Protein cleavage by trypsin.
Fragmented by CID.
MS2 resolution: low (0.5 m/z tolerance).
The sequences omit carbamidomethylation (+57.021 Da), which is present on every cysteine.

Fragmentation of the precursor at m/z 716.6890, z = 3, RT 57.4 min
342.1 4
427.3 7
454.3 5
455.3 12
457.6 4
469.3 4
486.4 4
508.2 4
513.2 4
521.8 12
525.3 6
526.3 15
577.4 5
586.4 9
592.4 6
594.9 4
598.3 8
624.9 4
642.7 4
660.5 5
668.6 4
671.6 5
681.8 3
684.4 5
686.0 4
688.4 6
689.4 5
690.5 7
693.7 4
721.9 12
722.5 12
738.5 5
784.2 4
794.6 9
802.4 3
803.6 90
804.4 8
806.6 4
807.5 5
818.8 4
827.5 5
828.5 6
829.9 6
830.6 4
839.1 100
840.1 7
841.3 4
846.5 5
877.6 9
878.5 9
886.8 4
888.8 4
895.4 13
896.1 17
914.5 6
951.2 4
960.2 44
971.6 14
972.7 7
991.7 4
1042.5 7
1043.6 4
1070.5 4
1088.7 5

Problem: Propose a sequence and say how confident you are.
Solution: QTEIAYGTLEAGSTKEFFR
Match probability: 0.99
Runners-up: none close

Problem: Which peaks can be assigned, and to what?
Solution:
454.3: b(4)-H2O
455.3: b(4)-NH3
469.3: y(3)
521.8: y(9)²⁺
526.3: b(5)-NH3
586.4: y(10)²⁺
598.3: y(4)
688.4: b(6)-H2O
721.9: y(13)²⁺
794.6: y(14)-H2O²⁺
803.6: y(14)²⁺
827.5: y(6)
839.1: y(15)²⁺
895.4: y(16)²⁺
914.5: y(7)
960.2: y(17)²⁺
971.6: y(8)
972.7: y(8) 13C
1042.5: y(9)
1043.6: y(9) 13C

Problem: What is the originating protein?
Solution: Glutamate receptor 1 (Gria1, P23818, Mus musculus), residues 656 to 674 (shared; other genes: 1).